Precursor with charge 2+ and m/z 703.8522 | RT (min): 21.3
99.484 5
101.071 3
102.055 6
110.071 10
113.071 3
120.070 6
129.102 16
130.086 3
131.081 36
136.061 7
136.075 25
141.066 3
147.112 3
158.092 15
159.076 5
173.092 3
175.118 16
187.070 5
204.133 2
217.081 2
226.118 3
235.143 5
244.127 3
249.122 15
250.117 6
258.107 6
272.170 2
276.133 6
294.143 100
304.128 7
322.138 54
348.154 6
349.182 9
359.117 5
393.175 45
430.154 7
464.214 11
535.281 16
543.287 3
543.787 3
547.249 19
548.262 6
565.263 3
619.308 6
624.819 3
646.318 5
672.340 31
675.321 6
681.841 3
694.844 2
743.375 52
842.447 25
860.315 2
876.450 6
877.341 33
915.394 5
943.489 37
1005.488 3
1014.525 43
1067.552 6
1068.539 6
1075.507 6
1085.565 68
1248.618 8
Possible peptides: {"[Carbamidomethyl]-TYAATVAHSVSSR": "likely"}
Measured neutral mass: 1405.690 Da
Annotation: a2 at 294.143; y11 at 1085.565; b2 at 322.138; y7 at 743.375; b3 at 393.175; y10 at 1014.525; y9 at 943.489; a1 at 131.081; y6 at 672.340; immonium Y at 136.075; y8 at 842.447; b5-H2O at 547.249; y5 at 535.281; y1 at 175.118; y1-NH3 at 158.092; b4 at 464.214; immonium H at 110.071; y3 at 349.182; y12 at 1248.618; b2-H2O at 304.128; y11-NH3 at 1068.539; y11-H2O at 1067.552; b6-H2O at 646.318; b1 at 159.076; internal AT at 173.092; y12++ at 624.819; internal AAT at 244.127; y11++ isotope at 543.787; y11++ at 543.287; b5 at 565.263; internal AAT-H2O at 226.118; precursor-H2O++ at 694.844

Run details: Species of origin: Phaeodactylum tricornutum. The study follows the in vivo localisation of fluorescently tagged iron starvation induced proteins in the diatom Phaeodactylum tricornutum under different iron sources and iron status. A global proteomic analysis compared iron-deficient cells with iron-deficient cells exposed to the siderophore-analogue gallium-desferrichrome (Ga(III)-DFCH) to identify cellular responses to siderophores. Conditions of this sample: material: cells. Protein cleavage by trypsin. These spectra were measured on Q Exactive Plus.